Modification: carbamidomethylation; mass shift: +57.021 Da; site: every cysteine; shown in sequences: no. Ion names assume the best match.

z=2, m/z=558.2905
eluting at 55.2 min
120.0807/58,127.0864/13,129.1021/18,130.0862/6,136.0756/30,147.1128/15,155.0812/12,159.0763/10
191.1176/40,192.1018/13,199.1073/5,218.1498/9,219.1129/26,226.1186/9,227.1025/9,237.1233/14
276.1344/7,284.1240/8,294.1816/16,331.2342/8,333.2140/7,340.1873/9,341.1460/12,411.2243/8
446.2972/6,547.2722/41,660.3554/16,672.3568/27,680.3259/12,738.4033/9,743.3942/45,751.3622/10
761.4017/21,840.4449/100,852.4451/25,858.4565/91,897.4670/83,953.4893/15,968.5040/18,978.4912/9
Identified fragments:
- 147.11: y1 +K
- 218.15: y2 +A
- 331.23: y3 +I
- 672.36: y6 +DPE
- 743.39: y7 +A
- 840.44: y8 +P
- 897.47: y9 +G
- 968.50: y10 +A
- 219.11: b2 +FA
- 276.13: b3 +G
- 129.10: y1-H2O
- 130.09: y1-NH3
- 191.12: a2
- 127.09: GP-CO internal
- 155.08: GP internal
- 199.11: PE-CO internal
- 226.12: AGP internal
- 227.10: PE internal
- 284.12: PAD internal
- 340.19: PEI internal
- 341.15: GPAD internal
- 411.22: PEIA internal
- 120.08: immonium F
Suggested sequence: FAGPADPEIAK (high)
PTMs: none; Calculated mass: 1114.5659 Da

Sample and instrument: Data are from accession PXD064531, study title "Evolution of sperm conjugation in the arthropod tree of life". Recorded for this sample: organism: Cuerna striata; material: spermatostyles (pooled from several males); extract: SDS-PAGE gel slice, in-gel tryptic digest; fraction: gel slice 3. Protein cleavage by trypsin. Mass spectrometer: Orbitrap Fusion Lumos.